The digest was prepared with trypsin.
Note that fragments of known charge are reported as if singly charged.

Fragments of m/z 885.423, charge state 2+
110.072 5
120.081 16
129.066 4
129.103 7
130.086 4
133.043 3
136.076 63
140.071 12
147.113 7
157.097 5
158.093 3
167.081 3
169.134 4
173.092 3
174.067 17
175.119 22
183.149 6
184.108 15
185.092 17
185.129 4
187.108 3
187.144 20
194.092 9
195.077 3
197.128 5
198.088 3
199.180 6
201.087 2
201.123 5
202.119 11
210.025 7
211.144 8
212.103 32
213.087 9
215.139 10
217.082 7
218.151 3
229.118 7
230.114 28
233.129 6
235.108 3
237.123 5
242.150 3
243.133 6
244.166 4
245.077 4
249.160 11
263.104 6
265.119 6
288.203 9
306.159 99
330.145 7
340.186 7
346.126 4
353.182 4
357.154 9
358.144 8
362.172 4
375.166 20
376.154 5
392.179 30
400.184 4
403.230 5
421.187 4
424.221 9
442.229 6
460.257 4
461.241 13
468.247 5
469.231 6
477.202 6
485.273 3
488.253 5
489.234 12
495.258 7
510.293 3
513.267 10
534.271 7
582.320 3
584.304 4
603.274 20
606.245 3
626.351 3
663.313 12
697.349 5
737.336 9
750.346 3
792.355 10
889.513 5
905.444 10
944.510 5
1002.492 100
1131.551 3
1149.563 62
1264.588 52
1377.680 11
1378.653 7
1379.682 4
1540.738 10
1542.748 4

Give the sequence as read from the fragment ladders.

Precursor record: m/z 885.423 | charge 2+ | neutral mass 1768.831 Da.

y ions read from the C-terminal end; the starting point is water plus a proton (19.018):
y1 175.119: +156.101 = R
y2 306.159: +131.040 = M
y3 421.187: +115.028 = D
y4 534.271: +113.084 = L/I
y5 663.313: +129.042 = E
y6 792.355: +129.042 = E
y7 905.444: +113.089 = L/I
y8 1002.492: +97.048 = P
y9 1149.563: +147.071 = F
y10 1264.588: +115.025 = D
y11 1377.680: +113.092 = L/I
y12 1540.738: +163.058 = Y
The last y ion falls 229.10 short of MH+, which corresponds to a mass that would fit Q + T

Putting the steps together: [gap 229.10]YLDFPLEELDMR. This is not a full sequence. L stands for leucine or isoleucine, which have the same mass.

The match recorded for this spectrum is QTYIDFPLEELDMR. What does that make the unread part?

The gap of 229.10 is QT, calculated 229.106.
Its calculated mass is 1768.834 Da, and the precursor gives 1768.831.

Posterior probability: 0.99
Identified fragments: 120.081 -> immonium F; 136.076 -> immonium Y; 158.093 -> y1-NH3; 175.119 -> y1; 183.149 -> internal-PL-CO; 201.123 -> internal-ID-CO; 202.119 -> a2; 211.144 -> internal-PL; 212.103 -> b2-H2O; 213.087 -> b2-NH3; 215.139 -> internal-LE-CO; 229.118 -> internal-ID; 230.114 -> b2; 235.108 -> internal-DF-CO; 237.123 -> internal-TY-CO; 243.133 -> internal-LE; 263.104 -> internal-DF; 265.119 -> internal-TY; 306.159 -> y2; 340.186 -> internal-PLE; 375.166 -> b3-H2O; 376.154 -> b3-NH3; 392.179 -> internal-YID; 421.187 -> y3; 469.231 -> internal-PLEE; 488.253 -> b4-H2O; 489.234 -> b4-NH3; 534.271 -> y4; 603.274 -> b5-H2O; 663.313 -> y5; 750.346 -> b6-H2O; 792.355 -> y6; 905.444 -> y7; 1002.492 -> y8; 1131.551 -> y9-H2O; 1149.563 -> y9; 1264.588 -> y10; 1377.680 -> y11; 1540.738 -> y12